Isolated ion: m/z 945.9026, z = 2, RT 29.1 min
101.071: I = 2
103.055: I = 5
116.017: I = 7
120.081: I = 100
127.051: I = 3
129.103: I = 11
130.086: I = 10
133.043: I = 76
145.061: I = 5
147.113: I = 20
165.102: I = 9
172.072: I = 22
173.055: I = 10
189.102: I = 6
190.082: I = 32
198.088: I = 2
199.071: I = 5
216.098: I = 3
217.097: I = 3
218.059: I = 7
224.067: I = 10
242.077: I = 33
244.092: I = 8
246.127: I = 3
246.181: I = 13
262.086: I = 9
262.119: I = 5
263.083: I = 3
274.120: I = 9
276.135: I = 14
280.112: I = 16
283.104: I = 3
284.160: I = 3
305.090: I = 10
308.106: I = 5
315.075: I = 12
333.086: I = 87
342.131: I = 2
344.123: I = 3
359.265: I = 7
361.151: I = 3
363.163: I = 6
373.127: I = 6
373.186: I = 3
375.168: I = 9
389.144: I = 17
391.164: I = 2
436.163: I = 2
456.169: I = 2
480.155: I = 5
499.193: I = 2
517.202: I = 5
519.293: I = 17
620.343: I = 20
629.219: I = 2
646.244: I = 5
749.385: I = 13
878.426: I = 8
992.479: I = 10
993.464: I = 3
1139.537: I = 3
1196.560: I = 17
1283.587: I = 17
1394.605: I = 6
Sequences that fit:
1) DGC(+57.02)FQSGFNEETC(+57.02)LVK	near certain
Formula: C79H119N21O29S2
Error: -0.9 ppm
Intensity explained: 74%
Protein match: Interleukin-6 (IL6, P05231)
Taxon: Homo sapiens
Stretches of unproven order: D1-G2
Matched peaks:
  147.113 y1
  246.181 y2
  359.265 y3
  519.293 y4
  620.343 y5
  749.385 y6
  878.426 y7
  992.479 y8
  1139.537 y9
  1196.560 y10
  1283.587 y11
  173.055 b2
  333.086 b3
  480.155 b4
  129.103 y1-H2O
  130.086 y1-NH3
  315.075 b3-H2O
  145.061 a2
  305.090 a3
  198.088 internal QS-H2O
  216.098 internal QS
  218.059 internal GC(+57.02)
  244.092 internal NE
  246.127 internal C(+57.02)L-CO
  262.086 internal TC(+57.02)
  262.119 internal FN
  274.120 internal C(+57.02)L
  276.135 internal FQ
  280.112 internal C(+57.02)F-CO
  308.106 internal C(+57.02)F
  363.163 internal FQS
  375.168 internal TC(+57.02)L
  391.164 internal FNE
  436.163 internal C(+57.02)FQ
  101.071 imm. Q
  120.081 imm. F
  133.043 imm. C(cam)

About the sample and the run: Sample: Homo sapiens. Sample conditions: strain: normal human dermal fibroblasts; material: culture supernatant (secreted proteins); treatment: interleukin-1beta + dexamethasone; method: shotgun proteomics, Q Exactive. The enzyme used for digestion was trypsin. The fragmentation method was HCD.